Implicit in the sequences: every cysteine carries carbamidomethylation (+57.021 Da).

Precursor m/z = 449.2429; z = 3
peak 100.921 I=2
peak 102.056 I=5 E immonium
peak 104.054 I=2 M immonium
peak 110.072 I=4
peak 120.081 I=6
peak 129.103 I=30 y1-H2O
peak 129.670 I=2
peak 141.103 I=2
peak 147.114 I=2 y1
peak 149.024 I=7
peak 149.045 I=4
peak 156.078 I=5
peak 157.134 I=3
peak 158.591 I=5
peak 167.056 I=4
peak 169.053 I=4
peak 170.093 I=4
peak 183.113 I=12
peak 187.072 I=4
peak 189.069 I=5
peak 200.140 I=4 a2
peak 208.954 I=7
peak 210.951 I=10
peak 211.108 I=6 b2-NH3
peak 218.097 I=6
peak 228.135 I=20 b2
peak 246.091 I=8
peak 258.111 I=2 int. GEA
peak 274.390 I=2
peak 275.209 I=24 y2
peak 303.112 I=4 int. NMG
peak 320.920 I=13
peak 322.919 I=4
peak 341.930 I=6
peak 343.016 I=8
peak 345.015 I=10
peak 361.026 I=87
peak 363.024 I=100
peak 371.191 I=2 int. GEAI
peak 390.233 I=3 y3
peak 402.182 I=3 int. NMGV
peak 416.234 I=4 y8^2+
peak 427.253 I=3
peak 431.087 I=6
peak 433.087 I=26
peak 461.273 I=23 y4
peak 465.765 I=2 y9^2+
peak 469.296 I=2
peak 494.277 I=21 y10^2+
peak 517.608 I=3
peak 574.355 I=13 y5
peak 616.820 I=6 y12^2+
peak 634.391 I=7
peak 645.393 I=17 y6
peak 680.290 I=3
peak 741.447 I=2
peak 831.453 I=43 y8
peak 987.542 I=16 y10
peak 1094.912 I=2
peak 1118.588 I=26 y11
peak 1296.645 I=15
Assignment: LNMGVGEAIADKK, 99%
Intensity explained: 41% | Bond coverage: 11 of 12 | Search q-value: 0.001 | From protein: Large ribosomal subunit protein uL5 (rplE, P62401) | Protein positions: 36-48

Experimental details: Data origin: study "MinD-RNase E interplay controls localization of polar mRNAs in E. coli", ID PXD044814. The sample was prepared from Escherichia coli. Protease for the digest: trypsin. Instrument = Q Exactive Plus. Peaks come from MaxQuant's processed lists, in which most multiply charged fragments are given as 1+.